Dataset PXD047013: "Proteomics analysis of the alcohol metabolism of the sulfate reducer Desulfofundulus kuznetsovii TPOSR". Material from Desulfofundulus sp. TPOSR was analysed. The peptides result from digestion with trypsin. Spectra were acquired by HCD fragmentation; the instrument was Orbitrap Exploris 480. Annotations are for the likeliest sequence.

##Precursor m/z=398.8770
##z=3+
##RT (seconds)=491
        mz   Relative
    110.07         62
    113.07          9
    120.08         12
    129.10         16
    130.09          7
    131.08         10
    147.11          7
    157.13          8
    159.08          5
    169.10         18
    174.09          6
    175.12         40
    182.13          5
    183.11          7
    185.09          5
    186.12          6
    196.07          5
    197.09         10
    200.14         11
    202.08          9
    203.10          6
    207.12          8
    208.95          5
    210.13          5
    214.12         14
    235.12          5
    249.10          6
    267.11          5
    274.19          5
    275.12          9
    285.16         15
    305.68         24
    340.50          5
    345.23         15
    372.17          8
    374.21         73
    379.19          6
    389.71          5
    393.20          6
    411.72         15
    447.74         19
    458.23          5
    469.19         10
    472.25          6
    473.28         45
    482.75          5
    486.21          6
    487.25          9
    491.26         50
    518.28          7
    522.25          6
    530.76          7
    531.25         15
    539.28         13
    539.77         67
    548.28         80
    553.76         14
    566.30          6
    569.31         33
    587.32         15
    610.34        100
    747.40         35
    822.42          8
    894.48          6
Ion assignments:
- y1, 175.12
- y2, 274.19
- y3, 345.23
- y4, 473.28
- y5, 610.34
- y5^2+, 305.68
- y6, 747.40
- y6^2+, 374.21
- y7, 894.48
- y7^2+, 447.74
- y8^2+, 491.26
- y9^2+, 548.28
- b2, 214.12
- y9-H2O^2+, 539.28
- y9-NH3^2+, 539.77
- b2-NH3, 197.09
- a2, 186.12
- parent-NH3^3+, 393.20
- internal-NS-CO, 174.09
- internal-NS, 202.08
- internal-HH, 275.12
- internal-SFH, 372.17
- internal-NSFH, 486.21
- imm(H), 110.07
- imm(F), 120.08
Putative peptide: VNSFHHQAVR (confidence 0.99)
Formula: C52H79N19O14
Calculated mass: 1193.6054 Da
Intensity explained: 68%
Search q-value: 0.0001
Order not shown by the fragments: none